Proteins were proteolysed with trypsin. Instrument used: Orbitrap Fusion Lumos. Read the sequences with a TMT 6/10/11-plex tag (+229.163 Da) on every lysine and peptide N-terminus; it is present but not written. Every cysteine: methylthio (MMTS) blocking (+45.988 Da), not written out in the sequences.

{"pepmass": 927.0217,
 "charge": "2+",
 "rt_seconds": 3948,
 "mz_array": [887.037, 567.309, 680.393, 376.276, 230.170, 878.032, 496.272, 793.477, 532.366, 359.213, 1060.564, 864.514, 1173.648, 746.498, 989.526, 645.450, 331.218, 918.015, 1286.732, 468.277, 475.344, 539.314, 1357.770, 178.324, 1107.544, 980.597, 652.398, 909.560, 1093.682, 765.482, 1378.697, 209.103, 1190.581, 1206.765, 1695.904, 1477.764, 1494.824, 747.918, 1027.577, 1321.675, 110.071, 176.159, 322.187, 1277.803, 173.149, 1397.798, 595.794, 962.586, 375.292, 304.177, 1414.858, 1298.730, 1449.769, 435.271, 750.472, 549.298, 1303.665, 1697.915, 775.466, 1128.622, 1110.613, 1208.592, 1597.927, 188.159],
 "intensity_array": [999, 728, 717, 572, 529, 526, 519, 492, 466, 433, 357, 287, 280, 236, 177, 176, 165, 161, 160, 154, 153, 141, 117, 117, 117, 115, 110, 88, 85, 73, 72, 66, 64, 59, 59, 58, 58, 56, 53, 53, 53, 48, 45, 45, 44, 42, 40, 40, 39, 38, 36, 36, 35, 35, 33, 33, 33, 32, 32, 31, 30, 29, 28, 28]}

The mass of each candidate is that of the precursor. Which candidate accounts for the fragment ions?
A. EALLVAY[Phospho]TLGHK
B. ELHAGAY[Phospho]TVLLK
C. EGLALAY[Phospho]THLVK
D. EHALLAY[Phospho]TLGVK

(D)
b and y ion matches: 5 for A, 7 for B, 7 for C and 23 for D.

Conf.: 99%
Annotated peaks: 567.31 b3, 680.39 b4, 376.28 y1, 230.17 tag ion, 878.03 prec-98^2, 496.27 b2, 793.48 b5, 532.37 y3, 359.21 b1, 1060.56 y7, 864.51 b6, 1173.65 y8, 746.50 y5, 989.53 y6, 645.45 y4, 331.22 a1, 918.02 prec-18^2, 1286.73 y9, 468.28 a2, 475.34 y2, 539.31 a3, 1357.77 y10, 1107.54 b7, 652.40 a4, 765.48 a5, 1378.70 b10, 209.10 HA internal, 1190.58 b8-18, 1477.76 b11, 1494.82 y11, 747.92 y11^2, 1321.68 b9, 110.07 Imm-H, 322.19 HAL internal, 595.79 b8-18^2, 1449.77 a11, 435.27 HALL internal, 549.30 b3-18, 1303.67 b9-18, 775.47 b5-18, 1208.59 b8